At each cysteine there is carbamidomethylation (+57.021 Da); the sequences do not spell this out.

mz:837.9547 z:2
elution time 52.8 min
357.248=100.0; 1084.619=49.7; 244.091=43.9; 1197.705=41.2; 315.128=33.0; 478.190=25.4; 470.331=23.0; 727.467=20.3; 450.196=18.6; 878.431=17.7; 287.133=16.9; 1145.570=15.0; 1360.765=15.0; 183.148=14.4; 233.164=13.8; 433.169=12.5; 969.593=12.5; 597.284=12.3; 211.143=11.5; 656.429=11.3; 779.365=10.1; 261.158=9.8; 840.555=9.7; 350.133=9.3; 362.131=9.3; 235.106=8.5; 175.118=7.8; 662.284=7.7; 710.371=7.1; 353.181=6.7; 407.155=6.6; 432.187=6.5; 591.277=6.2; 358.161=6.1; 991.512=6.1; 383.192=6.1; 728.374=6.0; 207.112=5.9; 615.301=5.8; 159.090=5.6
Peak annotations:
y3 +PIK 357.248
y4 +I 470.331
y6 +SV 656.429
y7 +A 727.467
y8 +L 840.555
y9 +E 969.593
y10 +D 1084.619
y11 +I 1197.705
y12 +Y 1360.765
b3 +GAD 244.091
b4 +A 315.128
b5 +Y 478.190
b6 +I 591.277
a4 287.133
a5 450.196
int IP-CO 183.148
int AY-CO 207.112
int IP 211.143
int AY 235.106
int DAY 350.133
int IDE 358.161
Call: GADAYIDELASVIPIK - confident, 99%
Modifications: none
Chemical formula: C76H123N17O25
Monoisotopic mass: 1673.8876 Da
Precursor mass error: +4.3 ppm
Matched intensity: 74%
Measured neutral mass: 1673.895 Da
Residues whose order the peaks leave open: G1-D3, S11-V12, P14-K16

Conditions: In terms of species, the sample is from Nicotiana benthamiana. Proteolysis was carried out with trypsin. The instrument in this experiment was Q Exactive; ions were fragmented by HCD.